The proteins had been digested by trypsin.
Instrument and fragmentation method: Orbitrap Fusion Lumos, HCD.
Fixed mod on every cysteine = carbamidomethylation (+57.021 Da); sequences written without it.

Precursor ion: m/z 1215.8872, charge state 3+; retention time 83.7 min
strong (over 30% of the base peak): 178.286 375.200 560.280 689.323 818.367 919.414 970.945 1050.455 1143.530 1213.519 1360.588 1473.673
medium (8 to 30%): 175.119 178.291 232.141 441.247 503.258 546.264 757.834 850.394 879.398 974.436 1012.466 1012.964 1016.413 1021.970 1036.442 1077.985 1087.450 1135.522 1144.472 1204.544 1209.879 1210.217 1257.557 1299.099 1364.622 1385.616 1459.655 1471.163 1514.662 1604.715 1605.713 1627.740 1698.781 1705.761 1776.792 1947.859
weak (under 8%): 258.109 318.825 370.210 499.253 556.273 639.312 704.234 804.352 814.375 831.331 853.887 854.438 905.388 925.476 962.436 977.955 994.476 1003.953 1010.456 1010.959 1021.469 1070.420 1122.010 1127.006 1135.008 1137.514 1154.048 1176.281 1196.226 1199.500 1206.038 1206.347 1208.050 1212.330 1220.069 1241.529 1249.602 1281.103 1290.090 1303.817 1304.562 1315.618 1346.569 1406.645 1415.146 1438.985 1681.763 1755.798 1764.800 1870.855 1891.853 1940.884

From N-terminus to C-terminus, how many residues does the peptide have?
Residues: 34.

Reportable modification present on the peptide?
Yes, report methylation on E32.

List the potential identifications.
  AALNADCDGQAGLQELAGNATMLFYMTEEGQE[+14.0157]GR (prob. 0.90)

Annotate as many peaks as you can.
- 175.119: y1
- 232.141: y2
- 375.200: y3
- 503.258: y4
- 560.280: y5
- 689.323: y6
- 818.367: y7
- 919.414: y8
- 1050.455: y9
- 1213.519: y10
- 1360.588: y11
- 1473.673: y12
- 1604.715: y13
- 1705.761: y14
- 1776.792: y15
- 1947.859: y17
- 974.436: y17^2
- 1315.618: y24^2
- 370.210: b4
- 441.247: b5
- 556.273: b6
- 831.331: b8
- 1016.413: b10
- 1087.450: b11
- 1144.472: b12
- 1257.557: b13
- 1385.616: b14
- 1514.662: b15
- 1627.740: b16
- 1698.781: b17
- 1755.798: b18
- 1940.884: b20
- 1122.010: y20-18^2
- 1070.420: b11-17
- 1681.763: b17-17
- 1209.879: parent-18^3
- 1210.217: parent-17^3
- 258.109: internal QE
- 1605.713: y13 iso1

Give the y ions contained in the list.
y1, y2, y3, y4, y5, y6, y7, y8, y9, y10, y11, y12, y13, y14, y15, y17 and y24.

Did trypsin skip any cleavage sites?
Missed sites: 0.

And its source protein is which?
1,4-dihydroxy-2-naphthoyl-CoA synthase (menB, P0ABU0), residues 234 to 267.

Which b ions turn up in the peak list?
b4, b5, b6, b8, b10, b11, b12, b13, b14, b15, b16, b17, b18 and b20.